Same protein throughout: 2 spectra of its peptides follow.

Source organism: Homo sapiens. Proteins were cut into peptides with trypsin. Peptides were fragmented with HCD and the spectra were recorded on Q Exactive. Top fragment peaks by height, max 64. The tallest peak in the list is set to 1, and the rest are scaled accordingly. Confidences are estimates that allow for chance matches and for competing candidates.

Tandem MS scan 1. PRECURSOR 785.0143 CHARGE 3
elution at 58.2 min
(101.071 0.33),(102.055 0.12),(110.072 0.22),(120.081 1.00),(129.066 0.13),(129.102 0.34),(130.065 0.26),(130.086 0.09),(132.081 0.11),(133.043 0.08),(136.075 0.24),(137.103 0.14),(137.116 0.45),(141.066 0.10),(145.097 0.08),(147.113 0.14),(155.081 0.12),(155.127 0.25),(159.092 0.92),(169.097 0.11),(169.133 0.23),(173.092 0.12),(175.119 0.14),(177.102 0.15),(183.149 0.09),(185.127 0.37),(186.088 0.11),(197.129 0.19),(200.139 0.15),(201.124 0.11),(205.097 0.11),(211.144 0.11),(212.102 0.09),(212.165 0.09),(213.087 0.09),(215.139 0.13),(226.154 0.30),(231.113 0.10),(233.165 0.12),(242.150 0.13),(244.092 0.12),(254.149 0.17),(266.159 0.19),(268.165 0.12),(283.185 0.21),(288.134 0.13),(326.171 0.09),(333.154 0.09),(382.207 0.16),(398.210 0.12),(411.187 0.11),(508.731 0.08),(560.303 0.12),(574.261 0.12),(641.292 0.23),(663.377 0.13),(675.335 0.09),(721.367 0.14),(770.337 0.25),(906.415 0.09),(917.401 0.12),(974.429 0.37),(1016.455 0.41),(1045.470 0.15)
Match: WTGTQFGQWDTAGFENEDQK[+8.0142] [confident, 99%]
Assigned peaks: imm(F) = 120.081, imm(W) = 159.092, y1-H2O = 137.116, y8 = 974.429, imm(Q) = 101.071, y1 = 155.127, y6 = 770.337, y5 = 641.292, y2 = 283.185, y2-NH3 = 266.159, y9 = 1045.470, b2 = 288.134, y3 = 398.210, imm(E) = 102.055, b5 = 574.261, y7 = 917.401, b8 = 906.415, internal QFG = 333.154

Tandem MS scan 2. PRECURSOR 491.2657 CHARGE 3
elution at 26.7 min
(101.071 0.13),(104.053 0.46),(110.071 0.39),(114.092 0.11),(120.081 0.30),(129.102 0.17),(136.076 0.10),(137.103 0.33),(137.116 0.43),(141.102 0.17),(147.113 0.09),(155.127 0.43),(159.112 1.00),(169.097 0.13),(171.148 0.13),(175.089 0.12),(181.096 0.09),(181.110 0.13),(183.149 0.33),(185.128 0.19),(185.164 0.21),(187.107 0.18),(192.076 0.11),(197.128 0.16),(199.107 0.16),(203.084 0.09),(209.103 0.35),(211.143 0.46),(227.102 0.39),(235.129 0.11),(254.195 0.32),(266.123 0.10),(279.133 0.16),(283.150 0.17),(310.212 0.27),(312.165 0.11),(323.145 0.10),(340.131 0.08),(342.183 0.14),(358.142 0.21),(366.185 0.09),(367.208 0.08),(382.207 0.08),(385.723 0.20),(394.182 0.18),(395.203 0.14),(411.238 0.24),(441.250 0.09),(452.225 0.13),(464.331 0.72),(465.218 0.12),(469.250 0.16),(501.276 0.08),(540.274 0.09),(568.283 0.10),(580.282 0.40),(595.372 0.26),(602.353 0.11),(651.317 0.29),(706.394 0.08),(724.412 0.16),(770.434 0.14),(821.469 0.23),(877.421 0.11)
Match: SVAHGQAPEMPLVK[+8.0142] [confident, 99%]
Assigned peaks: a2 = 159.112, y4 = 464.331, internal PL = 211.143, imm(M) = 104.053, y1 = 155.127, y1-H2O = 137.116, b6 = 580.282, internal PE = 227.102, imm(H) = 110.071, internal AH = 209.103, internal PL-CO = 183.149, y2 = 254.195, b7 = 651.317, internal PLV = 310.212, y5 = 595.372, y7²⁺ = 411.238, y7 = 821.469, internal PEM = 358.142, internal AHGQ = 394.182, b2 = 187.107, y6 = 724.412, internal PE-CO = 199.107, b4 = 395.203, internal MPL = 342.183, b2-H2O = 169.097, imm(Q) = 101.071, internal AH-CO = 181.110, b5 = 452.225, b9 = 877.421, internal AHG = 266.123, internal HGQ = 323.145, internal MPLV = 441.250, a4 = 367.208, internal PEM-H2O = 340.131

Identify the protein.
Lysine-rich nucleolar protein 1 (KNOP1, Q1ED39).

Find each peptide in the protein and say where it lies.
SVAHGQAPEMPLVK (52-65), WTGTQFGQWDTAGFENEDQK (354-373).

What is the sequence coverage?
The coverage comes to 34 of 458 residues, or 7%.